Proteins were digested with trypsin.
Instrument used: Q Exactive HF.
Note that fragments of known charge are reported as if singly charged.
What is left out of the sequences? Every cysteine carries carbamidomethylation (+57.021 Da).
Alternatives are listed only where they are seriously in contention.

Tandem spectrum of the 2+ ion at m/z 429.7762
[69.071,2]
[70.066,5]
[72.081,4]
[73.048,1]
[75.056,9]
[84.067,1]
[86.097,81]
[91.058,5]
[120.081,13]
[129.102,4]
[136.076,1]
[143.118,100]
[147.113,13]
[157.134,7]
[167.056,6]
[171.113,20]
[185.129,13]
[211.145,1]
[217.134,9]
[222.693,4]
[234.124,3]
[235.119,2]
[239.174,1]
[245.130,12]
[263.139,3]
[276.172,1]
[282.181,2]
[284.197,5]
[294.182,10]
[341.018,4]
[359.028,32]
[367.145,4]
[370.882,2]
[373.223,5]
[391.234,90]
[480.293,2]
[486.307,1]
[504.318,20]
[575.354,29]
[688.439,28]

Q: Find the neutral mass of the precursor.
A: Taking the proton mass 1.00728 off the m/z and then multiplying by 2 gives 857.538 Da.

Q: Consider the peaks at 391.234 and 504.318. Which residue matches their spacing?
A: gap=113.084; residue=leucine or isoleucine (L/I); residue mass=113.084

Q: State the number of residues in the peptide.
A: Residues: 8.

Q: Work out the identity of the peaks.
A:
* 70.07 = imm. P
* 86.10 = imm. L/I
* 120.08 = imm. F
* 129.10 = y1-H2O
* 143.12 = a2
* 147.11 = y1
* 157.13 = int IA-CO
* 171.11 = b2
* 185.13 = int IA
* 211.15 = int LP
* 217.13 = int PF-CO
* 245.13 = int PF
* 276.17 = y2-H2O
* 282.18 = int ALP
* 284.20 = b3
* 294.18 = y2
* 373.22 = y3-H2O
* 391.23 = y3
* 486.31 = y4-H2O
* 504.32 = y4
* 575.35 = y5
* 688.44 = y6

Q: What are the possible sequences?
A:
  GIIALPFK, probability 99%

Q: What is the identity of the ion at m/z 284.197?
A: Peak m/z 284.197 -> b3: the first 3 residues (GII), charge 1+.

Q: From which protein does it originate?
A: CAP20 protein (BJF96_g4915, A0A2J8C426), residues 107 to 114.

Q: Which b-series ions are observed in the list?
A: b2 and b3.